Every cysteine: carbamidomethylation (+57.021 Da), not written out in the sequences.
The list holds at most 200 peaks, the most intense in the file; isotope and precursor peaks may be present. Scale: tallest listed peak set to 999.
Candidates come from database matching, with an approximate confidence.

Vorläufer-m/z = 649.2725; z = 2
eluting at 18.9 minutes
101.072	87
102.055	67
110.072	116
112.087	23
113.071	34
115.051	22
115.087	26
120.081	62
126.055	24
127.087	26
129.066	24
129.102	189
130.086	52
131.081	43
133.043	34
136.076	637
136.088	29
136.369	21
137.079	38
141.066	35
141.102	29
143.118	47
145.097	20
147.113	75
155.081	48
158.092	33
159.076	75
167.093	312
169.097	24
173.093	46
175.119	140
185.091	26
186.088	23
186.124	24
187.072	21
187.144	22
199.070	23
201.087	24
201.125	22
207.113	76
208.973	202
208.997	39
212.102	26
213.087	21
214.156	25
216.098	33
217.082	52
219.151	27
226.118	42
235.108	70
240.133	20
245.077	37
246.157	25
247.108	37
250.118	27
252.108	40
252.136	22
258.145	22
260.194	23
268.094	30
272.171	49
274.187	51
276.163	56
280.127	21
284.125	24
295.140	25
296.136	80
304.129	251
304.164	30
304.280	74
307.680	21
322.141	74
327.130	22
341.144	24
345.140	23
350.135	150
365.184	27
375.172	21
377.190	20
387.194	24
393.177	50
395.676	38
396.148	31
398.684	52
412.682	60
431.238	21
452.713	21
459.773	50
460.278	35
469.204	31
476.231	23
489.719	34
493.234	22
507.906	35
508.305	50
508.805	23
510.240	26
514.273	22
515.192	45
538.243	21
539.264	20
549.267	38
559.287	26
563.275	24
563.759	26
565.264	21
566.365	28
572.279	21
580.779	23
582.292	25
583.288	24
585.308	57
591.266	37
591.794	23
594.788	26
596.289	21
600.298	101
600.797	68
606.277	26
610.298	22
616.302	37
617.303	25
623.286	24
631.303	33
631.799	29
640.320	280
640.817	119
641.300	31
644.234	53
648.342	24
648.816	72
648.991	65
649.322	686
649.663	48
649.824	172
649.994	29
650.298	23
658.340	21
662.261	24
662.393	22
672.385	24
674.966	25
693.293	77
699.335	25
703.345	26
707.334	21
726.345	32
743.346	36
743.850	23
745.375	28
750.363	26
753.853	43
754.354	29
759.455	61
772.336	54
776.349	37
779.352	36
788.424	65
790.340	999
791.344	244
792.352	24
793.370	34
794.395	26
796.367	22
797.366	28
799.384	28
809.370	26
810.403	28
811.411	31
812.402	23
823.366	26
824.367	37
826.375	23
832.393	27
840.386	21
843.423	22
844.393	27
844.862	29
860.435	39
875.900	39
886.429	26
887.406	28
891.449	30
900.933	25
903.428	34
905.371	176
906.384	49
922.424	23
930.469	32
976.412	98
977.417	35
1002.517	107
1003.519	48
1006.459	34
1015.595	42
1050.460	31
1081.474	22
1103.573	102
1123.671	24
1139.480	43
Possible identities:
* GTYADPGCAEEK - 0.99
Calculated mass: 1296.5292 Da; Precursor error: +0.9 ppm; Intensity explained: 34%; Bonds covered: 7 of 11; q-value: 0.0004; From protein: Uncharacterized protein (TGGT1_234470, S7W4G9); Location: 316-327; Species: Toxoplasma gondii; Observed mass: 1296.530 Da; Order not fixed by the main ion series: G1-T2, G7-C8, A9-E11
Peaks accounted for: 147.113 [y(1)] | 476.231 [y(4)] | 693.293 [y(6)] | 790.340 [y(7)] | 395.676 [y(7)++] | 905.371 [y(8)] | 976.412 [y(9)] | 1139.480 [y(10)] | 159.076 [b(2)] | 322.141 [b(3)] | 393.177 [b(4)] | 129.102 [y(1)-H2O] | 130.086 [y(1)-NH3] | 258.145 [y(2)-H2O] | 387.194 [y(3)-H2O] | 772.336 [y(7)-H2O] | 141.066 [b(2)-H2O] | 304.129 [b(3)-H2O] | 375.172 [b(4)-H2O] | 131.081 [a(2)] | 365.184 [a(4)] | 284.125 [internal ADP] | 341.144 [internal ADPG] | 350.135 [internal YAD] | 515.192 [internal PGCAE] | 644.234 [internal PGCAEE] | 102.055 [immonium E] | 133.043 [immonium C(cam)] | 136.076 [immonium Y] | 137.079 [immonium Y M+1] | 791.344 [y(7) M+1] | 792.352 [y(7) M+2] | 977.417 [y(9) M+1]

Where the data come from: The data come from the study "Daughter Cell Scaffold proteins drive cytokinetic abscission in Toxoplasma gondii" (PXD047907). Material from Toxoplasma gondii GT1 was analysed. Experimental condition: material: tachyzoites. Proteins were cut into peptides with trypsin. The measurements were made on Q Exactive.